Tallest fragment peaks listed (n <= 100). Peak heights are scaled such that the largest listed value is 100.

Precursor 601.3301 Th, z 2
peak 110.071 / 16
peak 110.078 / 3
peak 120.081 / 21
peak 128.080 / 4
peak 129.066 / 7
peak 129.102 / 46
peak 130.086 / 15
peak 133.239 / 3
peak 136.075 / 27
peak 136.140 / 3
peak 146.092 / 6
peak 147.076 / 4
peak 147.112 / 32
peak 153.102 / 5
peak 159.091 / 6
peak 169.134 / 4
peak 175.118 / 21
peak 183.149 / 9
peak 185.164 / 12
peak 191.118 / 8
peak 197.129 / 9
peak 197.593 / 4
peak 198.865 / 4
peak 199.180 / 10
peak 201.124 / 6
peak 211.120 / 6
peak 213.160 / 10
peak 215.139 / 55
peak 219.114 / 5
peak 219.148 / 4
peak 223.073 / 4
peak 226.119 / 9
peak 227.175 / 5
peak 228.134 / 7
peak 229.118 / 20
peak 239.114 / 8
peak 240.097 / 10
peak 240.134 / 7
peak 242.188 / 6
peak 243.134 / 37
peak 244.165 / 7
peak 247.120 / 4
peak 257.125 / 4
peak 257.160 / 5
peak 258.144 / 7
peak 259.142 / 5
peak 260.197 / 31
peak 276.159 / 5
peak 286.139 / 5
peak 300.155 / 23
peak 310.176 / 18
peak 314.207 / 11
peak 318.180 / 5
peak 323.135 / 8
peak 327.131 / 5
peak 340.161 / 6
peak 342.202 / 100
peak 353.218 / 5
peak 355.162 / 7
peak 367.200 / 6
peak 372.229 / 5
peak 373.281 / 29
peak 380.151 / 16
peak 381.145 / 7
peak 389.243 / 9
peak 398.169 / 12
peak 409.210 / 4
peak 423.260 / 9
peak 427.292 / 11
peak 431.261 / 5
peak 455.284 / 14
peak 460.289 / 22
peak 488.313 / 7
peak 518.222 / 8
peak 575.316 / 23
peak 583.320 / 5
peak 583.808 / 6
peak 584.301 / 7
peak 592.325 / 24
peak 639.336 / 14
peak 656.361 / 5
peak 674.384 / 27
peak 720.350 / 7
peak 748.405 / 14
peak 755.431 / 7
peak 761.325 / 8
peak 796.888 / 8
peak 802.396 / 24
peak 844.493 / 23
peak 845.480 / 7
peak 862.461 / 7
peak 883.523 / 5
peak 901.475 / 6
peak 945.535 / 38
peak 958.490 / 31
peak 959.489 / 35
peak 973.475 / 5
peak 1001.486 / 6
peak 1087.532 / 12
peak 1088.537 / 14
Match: QQTGLVDAITR, near certain
Bond coverage: 6 of 10 | Protein: Pre-mRNA-splicing factor SNU114 (SNU114, P36048) | Position in protein: 431-441 | Residues the ladder does not order: G4-L5, A8-T10
Annotation:
ion	m/z
y9+	945.535
y6+	674.384
p-H2O++	592.325
y8+	844.493
y5+	575.316
y4+	460.289
y1+	175.118
b4-NH3+	398.169
b2-NH3+	240.097
b2-H2O+	239.114
b3-H2O+	340.161
y3-NH3+	372.229
y2-NH3+	259.142
b2+	257.125

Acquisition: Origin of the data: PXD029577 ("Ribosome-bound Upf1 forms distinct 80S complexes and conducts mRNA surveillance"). Source organism: Saccharomyces cerevisiae. Sample details: method: Orbitrap Fusion Lumos, C-terminal FLAG tag dataset. The enzyme used for digestion was trypsin.